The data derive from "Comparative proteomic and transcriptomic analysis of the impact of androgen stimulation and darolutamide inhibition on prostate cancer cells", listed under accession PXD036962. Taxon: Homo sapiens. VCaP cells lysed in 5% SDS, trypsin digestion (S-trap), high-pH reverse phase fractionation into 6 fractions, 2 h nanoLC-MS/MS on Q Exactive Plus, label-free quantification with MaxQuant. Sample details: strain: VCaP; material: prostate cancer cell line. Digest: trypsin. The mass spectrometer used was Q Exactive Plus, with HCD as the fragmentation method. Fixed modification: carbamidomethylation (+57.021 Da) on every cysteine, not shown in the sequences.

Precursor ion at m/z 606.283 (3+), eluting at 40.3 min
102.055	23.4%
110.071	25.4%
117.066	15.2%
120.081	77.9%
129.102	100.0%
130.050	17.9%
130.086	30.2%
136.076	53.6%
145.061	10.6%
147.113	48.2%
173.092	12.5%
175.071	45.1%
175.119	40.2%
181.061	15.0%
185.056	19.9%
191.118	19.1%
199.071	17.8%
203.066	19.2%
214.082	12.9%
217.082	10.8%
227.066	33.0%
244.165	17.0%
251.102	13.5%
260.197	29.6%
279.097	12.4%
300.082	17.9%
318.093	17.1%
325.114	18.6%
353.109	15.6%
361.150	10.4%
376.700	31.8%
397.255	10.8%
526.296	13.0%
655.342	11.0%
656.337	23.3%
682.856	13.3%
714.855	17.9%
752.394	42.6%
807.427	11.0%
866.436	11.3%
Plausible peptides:
  DSDYLKNDNPEEHLK (99%)
Molecular formula: C77H117N21O30
Monoisotopic mass: 1815.8275 Da
Share of listed intensity explained: 58%
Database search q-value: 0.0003
Species: Homo sapiens
Precursor neutral mass: 1815.827 Da
Residues whose order the peaks leave open: D1-S2, Y4-D8
Assigned peaks: 102.055 (imm(E)); 110.071 (imm(H)); 129.102 (y1-H2O); 130.086 (y1-NH3); 136.076 (imm(Y)); 147.113 (y1); 175.071 (a2); 185.056 (b2-H2O); 203.066 (b2); 251.102 (internal-DY-CO); 260.197 (y2); 279.097 (internal-DY); 300.082 (b3-H2O); 318.093 (b3); 376.700 (y6^2); 397.255 (y3); 526.296 (y4); 655.342 (y5); 752.394 (y6); 866.436 (y7)